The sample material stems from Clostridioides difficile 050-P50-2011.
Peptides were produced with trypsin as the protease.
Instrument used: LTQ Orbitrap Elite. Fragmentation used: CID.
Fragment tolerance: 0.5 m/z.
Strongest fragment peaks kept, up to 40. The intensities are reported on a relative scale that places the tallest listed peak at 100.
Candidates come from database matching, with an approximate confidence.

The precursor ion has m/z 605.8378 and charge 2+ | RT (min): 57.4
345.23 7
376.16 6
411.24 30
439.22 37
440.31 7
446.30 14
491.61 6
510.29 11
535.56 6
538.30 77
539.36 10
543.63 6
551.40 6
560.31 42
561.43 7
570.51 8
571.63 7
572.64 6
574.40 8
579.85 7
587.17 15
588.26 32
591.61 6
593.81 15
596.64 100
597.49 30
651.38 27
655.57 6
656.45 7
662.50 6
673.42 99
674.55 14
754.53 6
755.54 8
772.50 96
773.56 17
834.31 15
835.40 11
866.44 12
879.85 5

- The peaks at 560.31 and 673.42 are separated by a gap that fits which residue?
  The residue matching the gap of 113.11 is leucine or isoleucine (L/I), residue mass 113.08.

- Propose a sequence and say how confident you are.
  (-17.03)-QVDIVINTPTK
Certainty: 0.99

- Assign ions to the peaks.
  y3+	345.23
a4+	411.24
b4+	439.22
b4+ iso1	440.31
y4+	446.30
a5+	510.29
b5+	538.30
b5+ iso1	539.36
y5+	560.31
y5+ iso1	561.43
precursor-H2O++	596.64
b6+	651.38
y6-NH3+	656.45
y6+	673.42
y6+ iso1	674.55
y7-H2O+	754.53
y7+	772.50
y7+ iso1	773.56
b8+	866.44

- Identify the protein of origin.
  Carbamoyl phosphate synthase large chain (carB1, A0AB74QDT2), residues 1006 to 1016; the same sequence is also encoded elsewhere (other genes: 4).